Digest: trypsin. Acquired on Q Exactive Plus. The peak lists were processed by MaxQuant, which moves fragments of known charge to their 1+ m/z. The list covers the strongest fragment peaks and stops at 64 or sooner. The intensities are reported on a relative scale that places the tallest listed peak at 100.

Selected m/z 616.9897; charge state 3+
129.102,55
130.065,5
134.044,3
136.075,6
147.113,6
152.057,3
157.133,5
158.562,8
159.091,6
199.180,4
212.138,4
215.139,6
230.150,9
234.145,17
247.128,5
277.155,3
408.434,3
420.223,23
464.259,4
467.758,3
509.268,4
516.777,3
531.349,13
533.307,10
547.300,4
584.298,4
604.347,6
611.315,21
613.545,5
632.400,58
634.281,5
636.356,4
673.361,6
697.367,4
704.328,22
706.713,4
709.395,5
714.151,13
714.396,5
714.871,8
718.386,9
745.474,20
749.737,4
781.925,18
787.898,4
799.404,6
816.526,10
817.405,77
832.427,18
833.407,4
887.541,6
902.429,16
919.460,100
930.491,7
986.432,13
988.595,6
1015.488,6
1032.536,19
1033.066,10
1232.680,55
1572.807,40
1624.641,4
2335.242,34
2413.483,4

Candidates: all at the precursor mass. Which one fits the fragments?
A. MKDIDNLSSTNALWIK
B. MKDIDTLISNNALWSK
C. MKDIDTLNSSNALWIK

B: MKDIDTLISNNALWSK. Counting the matched b and y ions gives 1 for A, 14 for B and 5 for C.

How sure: 99%
Annotated peaks: [(147.113, "y1"), (234.145, "y2"), (420.223, "y3"), (533.307, "y4"), (604.347, "y5"), (718.386, "y6"), (832.427, "y7"), (919.460, "y8"), (1032.536, "y9"), (516.777, "y9(2+)"), (704.328, "b6"), (817.405, "b7"), (930.491, "b8"), (509.268, "b9(2+)"), (129.102, "y1-18"), (902.429, "y8-17"), (799.404, "b7-18"), (611.315, "precursor-17(3+)"), (215.139, "internal TL"), (159.091, "imm W")]